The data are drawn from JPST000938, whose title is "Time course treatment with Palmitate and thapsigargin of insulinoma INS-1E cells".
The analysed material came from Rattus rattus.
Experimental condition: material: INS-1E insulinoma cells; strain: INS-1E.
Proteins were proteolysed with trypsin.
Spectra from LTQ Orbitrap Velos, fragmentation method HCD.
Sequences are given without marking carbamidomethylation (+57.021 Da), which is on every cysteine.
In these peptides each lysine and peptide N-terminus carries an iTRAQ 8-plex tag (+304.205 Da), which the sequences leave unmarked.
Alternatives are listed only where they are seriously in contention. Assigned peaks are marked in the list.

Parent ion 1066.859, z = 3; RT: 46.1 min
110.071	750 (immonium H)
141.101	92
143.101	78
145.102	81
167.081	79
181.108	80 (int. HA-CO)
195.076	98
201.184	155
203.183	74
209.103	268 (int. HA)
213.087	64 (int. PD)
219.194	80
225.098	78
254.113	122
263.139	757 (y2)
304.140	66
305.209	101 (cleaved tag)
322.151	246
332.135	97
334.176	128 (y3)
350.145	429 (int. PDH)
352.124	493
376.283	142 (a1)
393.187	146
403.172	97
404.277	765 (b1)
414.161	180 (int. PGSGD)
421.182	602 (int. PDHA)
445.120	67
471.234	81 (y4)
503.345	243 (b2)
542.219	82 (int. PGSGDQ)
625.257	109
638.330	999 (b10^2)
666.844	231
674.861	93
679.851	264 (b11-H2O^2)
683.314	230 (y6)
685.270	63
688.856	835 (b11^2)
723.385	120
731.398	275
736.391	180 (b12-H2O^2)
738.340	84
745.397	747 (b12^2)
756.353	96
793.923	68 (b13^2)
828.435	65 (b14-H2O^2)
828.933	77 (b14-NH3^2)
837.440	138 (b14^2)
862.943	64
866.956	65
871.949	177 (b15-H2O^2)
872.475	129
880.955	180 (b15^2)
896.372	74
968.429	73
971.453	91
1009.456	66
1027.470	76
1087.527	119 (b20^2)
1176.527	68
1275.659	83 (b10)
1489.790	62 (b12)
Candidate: VVGGRENGSDTLPSSPGSGDQTLPDHAPF
Estimated confidence: high
Mods: only the fixed ones
Backbone bonds with an ion: 13 of 28
Precursor neutral mass: 3197.555 Da
Order not fixed by the main ion series: G3-D10, P16-D20, Q21-L23, P24-D25, P28-F29